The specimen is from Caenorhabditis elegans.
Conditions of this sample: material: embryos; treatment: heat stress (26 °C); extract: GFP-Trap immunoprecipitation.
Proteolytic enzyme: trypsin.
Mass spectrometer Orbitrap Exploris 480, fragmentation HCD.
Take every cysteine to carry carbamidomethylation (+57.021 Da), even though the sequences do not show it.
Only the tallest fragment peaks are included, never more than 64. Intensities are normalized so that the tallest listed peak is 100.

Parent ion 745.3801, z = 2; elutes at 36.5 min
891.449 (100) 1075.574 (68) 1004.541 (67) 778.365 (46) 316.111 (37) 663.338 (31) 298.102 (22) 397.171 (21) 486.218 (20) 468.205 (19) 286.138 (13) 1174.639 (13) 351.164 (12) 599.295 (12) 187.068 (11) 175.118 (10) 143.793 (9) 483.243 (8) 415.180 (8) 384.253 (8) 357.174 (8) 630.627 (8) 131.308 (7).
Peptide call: EGEVAILDATNTTR 0.99
Molecular formula: C61H104N18O25
Theoretical neutral mass: 1488.7420 Da
Taxon: Caenorhabditis elegans
Neutral mass: 1488.746 Da
Annotated peaks: y(8) (891.45) | y(10) (1075.57) | y(9) (1004.54) | y(7) (778.37) | b(3) (316.11) | y(6) (663.34) | b(3)-H2O (298.10) | b(4)-H2O (397.17) | b(5) (486.22) | b(5)-H2O (468.21) | internal GEV (286.14) | y(11) (1174.64) | b(6) (599.30) | b(2) (187.07) | y(1) (175.12) | b(4) (415.18) | internal GEVA (357.17)